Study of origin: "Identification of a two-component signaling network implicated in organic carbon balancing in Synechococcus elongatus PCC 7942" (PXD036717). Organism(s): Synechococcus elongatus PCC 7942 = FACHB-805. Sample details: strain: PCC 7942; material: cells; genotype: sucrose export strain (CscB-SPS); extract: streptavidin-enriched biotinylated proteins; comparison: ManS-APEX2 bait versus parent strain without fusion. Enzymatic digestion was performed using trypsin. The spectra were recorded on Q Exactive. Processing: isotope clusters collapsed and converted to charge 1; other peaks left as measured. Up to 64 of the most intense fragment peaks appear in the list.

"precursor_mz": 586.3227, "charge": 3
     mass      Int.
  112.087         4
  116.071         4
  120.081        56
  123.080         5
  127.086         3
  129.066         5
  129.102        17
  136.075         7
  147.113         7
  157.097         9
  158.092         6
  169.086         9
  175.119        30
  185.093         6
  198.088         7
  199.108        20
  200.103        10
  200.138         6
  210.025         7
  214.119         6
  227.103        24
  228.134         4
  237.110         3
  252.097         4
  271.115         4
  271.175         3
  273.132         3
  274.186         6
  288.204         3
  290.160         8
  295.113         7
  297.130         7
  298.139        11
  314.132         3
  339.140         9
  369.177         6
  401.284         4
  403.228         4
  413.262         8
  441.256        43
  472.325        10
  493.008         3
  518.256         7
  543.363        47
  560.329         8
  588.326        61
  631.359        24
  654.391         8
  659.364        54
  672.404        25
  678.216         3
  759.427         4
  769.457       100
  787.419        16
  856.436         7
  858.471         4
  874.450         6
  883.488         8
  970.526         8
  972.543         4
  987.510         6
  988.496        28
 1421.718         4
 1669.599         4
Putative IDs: {"RVNAFAQSNPEAAIIR": 0.99}
Mods: none | Formula: C76H125N25O23 | Calculated mass: 1755.9380 Da | Bond coverage: 12 of 15 | Source protein: LL-diaminopimelate aminotransferase (dapL, Q31PY6) | Organism: Synechococcus elongatus | Observed mass: 1755.946 Da
Identified fragments:
ion	m/z
imm R-NH3	112.09
b2-NH3²⁺	120.08
y1-NH3	158.09
y1	175.12
int(PE-CO)	199.11
int(AQ)	200.10
int(VN)	214.12
int(PE)	227.10
y2-NH3	271.18
y2	288.20
int(PEA)	298.14
int(PEAA)	369.18
y3	401.28
a4	413.26
b4	441.26
y4	472.33
y5	543.36
a5	560.33
b5	588.33
y6-H2O	654.39
b6	659.36
y6	672.40
a7	759.43
y7	769.46
b7	787.42
b8-H2O	856.44
b8	874.45
y8	883.49
y9	970.53
b9	988.50